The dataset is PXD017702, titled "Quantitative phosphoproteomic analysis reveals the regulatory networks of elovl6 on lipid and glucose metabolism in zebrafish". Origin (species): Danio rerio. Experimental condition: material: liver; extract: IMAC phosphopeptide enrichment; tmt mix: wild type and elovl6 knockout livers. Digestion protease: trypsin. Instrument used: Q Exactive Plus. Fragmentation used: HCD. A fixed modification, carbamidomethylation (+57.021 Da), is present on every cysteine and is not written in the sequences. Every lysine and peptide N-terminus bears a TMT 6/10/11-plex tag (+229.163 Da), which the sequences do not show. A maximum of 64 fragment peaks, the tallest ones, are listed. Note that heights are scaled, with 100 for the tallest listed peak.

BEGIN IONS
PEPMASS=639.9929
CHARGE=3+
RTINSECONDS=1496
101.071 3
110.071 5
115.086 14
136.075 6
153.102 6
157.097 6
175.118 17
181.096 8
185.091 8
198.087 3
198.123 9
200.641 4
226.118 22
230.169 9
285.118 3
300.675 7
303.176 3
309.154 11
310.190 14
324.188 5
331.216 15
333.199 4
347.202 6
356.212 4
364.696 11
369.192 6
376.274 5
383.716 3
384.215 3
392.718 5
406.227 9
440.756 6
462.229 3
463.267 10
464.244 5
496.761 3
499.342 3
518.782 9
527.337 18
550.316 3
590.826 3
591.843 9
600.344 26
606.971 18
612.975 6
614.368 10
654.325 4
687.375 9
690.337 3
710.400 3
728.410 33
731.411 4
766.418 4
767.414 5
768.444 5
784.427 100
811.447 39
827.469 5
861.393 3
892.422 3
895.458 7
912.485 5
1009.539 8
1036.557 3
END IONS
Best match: TPVSNT[Phospho]PQPSPSLQR 0.99
Chemical formula: C76[13C]4H134N22[15N]O29P
Theoretical neutral mass: 1916.9560 Da
Precursor mass error: +0.5 ppm
Matched intensity: 62%
Protein: BAR/IMD domain-containing adapter protein 2-like 1 (baiap2l1b, A0A8M3AYE5)
Position in protein: 247-261
Residues the ladder does not order: P2-V3, P11-L13
Marked peaks: 175.12 [y1 +R] | 303.18 [y2 +Q] | 600.34 [y5 +PSL] | 300.68 [y5++] | 687.38 [y6 +S] | 784.43 [y7 +P] | 392.72 [y7++] | 912.49 [y8 +Q] | 1009.54 [y9 +P] | 331.22 [b1 +T] | 527.34 [b3 +PV] | 614.37 [b4 +S] | 728.41 [b5 +N] | 766.42 [y7-H2O] | 383.72 [y7-H2O++] | 895.46 [y8-NH3] | 496.76 [y9-NH3++] | 710.40 [b5-H2O] | 811.45 [b6-H3PO4] | 1036.56 [b8-H3PO4] | 499.34 [a3] | 157.10 [internal PS-CO] | 185.09 [internal PS] | 198.12 [internal PQ-CO] | 226.12 [internal PQ] | 101.07 [imm. Q] | 230.17 [cleaved tag]